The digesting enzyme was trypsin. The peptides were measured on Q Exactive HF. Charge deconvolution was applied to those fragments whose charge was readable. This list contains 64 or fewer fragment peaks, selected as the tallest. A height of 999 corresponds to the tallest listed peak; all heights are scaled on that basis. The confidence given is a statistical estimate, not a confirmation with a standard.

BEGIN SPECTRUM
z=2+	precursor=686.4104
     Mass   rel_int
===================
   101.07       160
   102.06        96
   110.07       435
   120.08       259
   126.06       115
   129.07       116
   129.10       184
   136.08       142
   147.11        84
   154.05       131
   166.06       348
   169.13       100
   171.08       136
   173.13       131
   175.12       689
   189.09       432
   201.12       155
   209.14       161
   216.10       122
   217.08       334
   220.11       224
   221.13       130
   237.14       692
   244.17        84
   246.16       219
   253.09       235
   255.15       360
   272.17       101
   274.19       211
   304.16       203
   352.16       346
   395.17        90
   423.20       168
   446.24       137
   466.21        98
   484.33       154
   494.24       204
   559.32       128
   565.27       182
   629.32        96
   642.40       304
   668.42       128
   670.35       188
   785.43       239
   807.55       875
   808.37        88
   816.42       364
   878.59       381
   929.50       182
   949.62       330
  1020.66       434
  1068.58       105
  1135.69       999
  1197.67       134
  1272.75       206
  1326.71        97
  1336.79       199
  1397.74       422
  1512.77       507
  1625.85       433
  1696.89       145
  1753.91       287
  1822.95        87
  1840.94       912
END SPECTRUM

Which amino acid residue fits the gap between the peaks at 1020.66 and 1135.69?
The gap equals 115.03 and corresponds to aspartate (D), which has a residue mass of 115.03.

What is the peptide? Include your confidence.
VHDAAAPLLPVLR
Est. probability: 99%
Other candidates: none

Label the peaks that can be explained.
mz,ion
1135.69,y11
807.55,y7
237.14,b2
175.12,y1
110.07,H immonium
1020.66,y10
878.59,y8
352.16,b3
949.62,y9
1272.75,y12
494.24,b5
565.27,b6
423.20,b4
209.14,a2
484.33,y4
395.17,internal-HDAA

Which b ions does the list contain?
b2, b3, b4, b5 and b6.

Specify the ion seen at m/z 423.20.
m/z 423.20 corresponds to b4, i.e. the first 4 residues (VHDA), charge 1+.